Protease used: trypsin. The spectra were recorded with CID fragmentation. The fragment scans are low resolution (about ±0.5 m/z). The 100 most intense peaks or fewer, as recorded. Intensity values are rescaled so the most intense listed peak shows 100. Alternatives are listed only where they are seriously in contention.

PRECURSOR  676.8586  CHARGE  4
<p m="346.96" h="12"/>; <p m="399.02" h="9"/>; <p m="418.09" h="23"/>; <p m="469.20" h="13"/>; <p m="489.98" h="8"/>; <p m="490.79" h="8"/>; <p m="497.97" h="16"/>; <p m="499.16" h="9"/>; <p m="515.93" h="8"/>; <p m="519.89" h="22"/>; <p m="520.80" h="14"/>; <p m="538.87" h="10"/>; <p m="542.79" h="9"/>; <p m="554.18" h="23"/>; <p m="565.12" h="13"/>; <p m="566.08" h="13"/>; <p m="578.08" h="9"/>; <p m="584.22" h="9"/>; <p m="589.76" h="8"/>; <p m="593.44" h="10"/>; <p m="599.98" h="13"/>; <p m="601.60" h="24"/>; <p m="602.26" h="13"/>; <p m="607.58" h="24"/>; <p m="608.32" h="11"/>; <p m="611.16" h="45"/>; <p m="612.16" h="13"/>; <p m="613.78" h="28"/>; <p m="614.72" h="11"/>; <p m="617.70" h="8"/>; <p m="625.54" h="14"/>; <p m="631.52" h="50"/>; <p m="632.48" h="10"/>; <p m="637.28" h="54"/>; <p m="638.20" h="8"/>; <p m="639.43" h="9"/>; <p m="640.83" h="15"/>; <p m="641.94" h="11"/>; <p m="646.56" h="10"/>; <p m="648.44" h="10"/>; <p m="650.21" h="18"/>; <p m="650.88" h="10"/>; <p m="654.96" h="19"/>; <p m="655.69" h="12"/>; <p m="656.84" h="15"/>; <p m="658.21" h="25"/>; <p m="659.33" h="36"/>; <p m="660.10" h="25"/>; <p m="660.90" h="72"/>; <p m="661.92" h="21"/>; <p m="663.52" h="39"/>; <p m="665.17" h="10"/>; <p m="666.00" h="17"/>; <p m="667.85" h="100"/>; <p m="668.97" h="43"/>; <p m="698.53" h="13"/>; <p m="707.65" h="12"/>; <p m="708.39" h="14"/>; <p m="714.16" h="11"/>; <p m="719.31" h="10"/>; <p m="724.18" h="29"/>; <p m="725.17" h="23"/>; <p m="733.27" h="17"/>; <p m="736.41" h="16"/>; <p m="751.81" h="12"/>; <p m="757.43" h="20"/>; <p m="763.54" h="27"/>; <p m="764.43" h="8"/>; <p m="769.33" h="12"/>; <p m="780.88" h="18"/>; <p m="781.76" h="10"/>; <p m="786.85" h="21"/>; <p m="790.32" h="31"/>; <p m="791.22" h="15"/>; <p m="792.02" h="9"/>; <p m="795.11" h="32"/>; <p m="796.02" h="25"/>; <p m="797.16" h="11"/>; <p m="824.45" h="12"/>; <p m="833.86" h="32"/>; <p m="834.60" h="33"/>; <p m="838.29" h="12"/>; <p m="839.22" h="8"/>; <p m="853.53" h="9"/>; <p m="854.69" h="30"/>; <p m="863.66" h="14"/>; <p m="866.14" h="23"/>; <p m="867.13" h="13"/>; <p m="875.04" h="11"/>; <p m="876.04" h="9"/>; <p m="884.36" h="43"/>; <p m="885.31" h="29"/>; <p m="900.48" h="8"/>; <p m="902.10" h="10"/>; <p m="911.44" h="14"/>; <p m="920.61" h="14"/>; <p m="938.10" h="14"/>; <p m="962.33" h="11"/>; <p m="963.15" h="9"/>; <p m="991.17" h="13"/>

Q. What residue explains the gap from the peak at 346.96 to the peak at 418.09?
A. The observed gap, 71.13, agrees with the residue mass of alanine (A), 71.04.

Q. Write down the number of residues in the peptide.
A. Its length is 27 residues.

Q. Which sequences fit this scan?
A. LDGLVIIGGVTSNTDAAQLAETFAEAK (firm)

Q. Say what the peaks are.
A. y3 (346.96), b4 (399.02), y4 (418.09), b5 (497.97), y5 (565.12), y11^2 (589.76), b6 (611.16), b6 iso1 (612.16), y6 (666.00), y14^2 (733.27), y15^2 (790.32), y7 (795.11), y16^2 (833.86), b9 (838.29), y8 (866.14), y8 iso1 (867.13), y17^2 (884.36), y19^2 or y9-NH3 (962.33)

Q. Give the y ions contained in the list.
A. y3, y4, y5, y6, y7, y8, y11, y14, y15, y16 and y17.

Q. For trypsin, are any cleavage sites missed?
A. No missed cleavages.

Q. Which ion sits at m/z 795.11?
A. m/z 795.11: y7, the last 7 residues (ETFAEAK), charge 1+.

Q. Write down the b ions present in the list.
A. b4, b5, b6 and b9.